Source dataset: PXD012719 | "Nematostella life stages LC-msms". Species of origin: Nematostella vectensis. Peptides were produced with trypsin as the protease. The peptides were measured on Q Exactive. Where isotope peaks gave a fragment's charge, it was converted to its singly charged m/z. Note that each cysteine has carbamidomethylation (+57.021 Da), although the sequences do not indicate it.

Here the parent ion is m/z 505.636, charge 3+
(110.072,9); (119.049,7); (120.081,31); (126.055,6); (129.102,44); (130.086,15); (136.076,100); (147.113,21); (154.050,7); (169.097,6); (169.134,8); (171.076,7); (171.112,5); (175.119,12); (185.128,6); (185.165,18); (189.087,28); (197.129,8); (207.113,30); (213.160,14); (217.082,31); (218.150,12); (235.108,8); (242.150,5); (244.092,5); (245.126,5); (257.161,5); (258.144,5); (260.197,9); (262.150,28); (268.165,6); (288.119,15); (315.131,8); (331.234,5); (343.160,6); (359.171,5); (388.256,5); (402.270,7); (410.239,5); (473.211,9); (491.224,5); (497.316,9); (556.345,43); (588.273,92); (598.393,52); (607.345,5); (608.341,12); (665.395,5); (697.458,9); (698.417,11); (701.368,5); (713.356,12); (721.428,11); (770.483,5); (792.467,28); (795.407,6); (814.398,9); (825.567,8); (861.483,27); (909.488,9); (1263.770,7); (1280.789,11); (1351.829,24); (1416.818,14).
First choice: YAQDVLKVPVALAK [very strong, 99%]
Modified residues: none; Molecular formula: C71H119N17O19; Bond coverage: 8 of 13; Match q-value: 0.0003; Protein: Phosphoacetylglucosamine mutase (NEMVEDRAFT_v1g242391, A7S2H7); Residues: 337-350; Species: Nematostella vectensis; Neutral mass: 1513.886 Da; Order not fixed by the main ion series: Q3-K7, P9-V10
Labelled peaks: 136.08 imm. Y; 598.39 y6; 129.10 y1-H2O; 207.11 a2; 1351.83 y13; 147.11 y1; 130.09 y1-NH3; 218.15 y2; 1280.79 y12; 697.46 y7; 315.13 internal AQD; 235.11 b2; 402.27 y4; 1263.77 y12-NH3; 268.17 internal PVA; 343.16 internal QDV; 331.23 y3